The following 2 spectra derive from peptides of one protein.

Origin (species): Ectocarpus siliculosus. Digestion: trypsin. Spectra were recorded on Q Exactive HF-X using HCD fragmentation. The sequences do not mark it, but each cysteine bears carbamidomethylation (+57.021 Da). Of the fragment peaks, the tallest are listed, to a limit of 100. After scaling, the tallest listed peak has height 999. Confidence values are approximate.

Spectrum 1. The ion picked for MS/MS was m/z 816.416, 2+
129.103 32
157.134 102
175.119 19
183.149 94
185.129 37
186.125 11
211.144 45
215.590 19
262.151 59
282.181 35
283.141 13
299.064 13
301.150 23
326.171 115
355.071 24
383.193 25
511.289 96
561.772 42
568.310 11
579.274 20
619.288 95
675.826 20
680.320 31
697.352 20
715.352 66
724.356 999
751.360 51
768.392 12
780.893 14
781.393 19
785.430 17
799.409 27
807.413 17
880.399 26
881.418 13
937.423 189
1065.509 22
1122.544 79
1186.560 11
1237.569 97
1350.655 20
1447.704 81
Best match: AIPIDGKGEATSTESR (confidence 99%)
Interpreted peaks: 157.134 = a2 | 175.119 = y1 | 183.149 = internal-IP-CO | 185.129 = b2 | 186.125 = internal-GK | 211.144 = internal-IP | 262.151 = y2 | 282.181 = b3 | 301.150 = internal-DGK | 326.171 = internal-PID | 383.193 = internal-PIDG | 511.289 = internal-PIDGK | 561.772 = y11^2 | 568.310 = internal-PIDGKG | 579.274 = y5 | 619.288 = y12^2 | 675.826 = y13^2 | 680.320 = y6 | 715.352 = y14-H2O^2 | 724.356 = y14^2 | 751.360 = y7 | 780.893 = y15^2 | 781.393 = y15^2+i | 807.413 = prec-H2O^2 | 880.399 = y8 | 937.423 = y9 | 1065.509 = y10 | 1122.544 = y11 | 1237.569 = y12 | 1350.655 = y13 | 1447.704 = y14

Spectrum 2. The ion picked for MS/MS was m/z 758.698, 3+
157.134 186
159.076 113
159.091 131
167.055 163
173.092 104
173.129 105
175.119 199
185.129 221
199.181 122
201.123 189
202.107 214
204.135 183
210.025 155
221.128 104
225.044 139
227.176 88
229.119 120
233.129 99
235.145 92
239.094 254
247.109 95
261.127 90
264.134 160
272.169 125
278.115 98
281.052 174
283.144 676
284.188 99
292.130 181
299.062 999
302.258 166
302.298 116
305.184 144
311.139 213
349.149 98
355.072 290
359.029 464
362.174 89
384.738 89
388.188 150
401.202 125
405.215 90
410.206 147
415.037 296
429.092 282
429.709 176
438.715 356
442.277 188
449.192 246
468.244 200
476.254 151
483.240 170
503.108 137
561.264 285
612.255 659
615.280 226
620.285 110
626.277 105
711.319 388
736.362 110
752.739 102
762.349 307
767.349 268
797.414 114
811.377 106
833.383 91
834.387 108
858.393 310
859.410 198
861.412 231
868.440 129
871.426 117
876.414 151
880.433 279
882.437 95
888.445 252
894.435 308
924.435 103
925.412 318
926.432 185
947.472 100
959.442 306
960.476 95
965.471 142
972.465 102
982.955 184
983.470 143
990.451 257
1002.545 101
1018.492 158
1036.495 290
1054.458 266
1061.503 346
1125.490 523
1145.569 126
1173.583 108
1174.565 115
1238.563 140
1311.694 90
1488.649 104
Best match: QYIAPYTGAAIAEYFM(ox)YTGK (confidence 99%)
Interpreted peaks: 204.135 = y2 | 264.134 = a2 | 292.130 = b2 | 305.184 = y3 | 388.188 = b3-NH3 | 405.215 = b3 | 468.244 = y4 | 476.254 = b4 | 561.264 = internal-PYTGAA | 615.280 = y5 | 736.362 = b6 | 762.349 = y6 | 861.412 = y7-CH4SO | 876.414 = b8-H2O | 894.435 = b8 | 925.412 = y7 | 926.432 = y17-H2O^2 | 947.472 = b9-H2O | 965.471 = b9 | 983.470 = y18-NH3^2 | 990.451 = y8-CH4SO | 1018.492 = b10-H2O | 1036.495 = b10 | 1054.458 = y8 | 1125.490 = y9 | 1238.563 = y10

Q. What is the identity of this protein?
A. ATP synthase subunit alpha, chloroplastic (atpA, D1J797).

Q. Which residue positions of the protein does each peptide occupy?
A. AIPIDGKGEATSTESR (111-126), QYIAPYTGAAIAEYFMYTGK (234-253).

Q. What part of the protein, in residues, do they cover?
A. 7% (36 of 501 residues).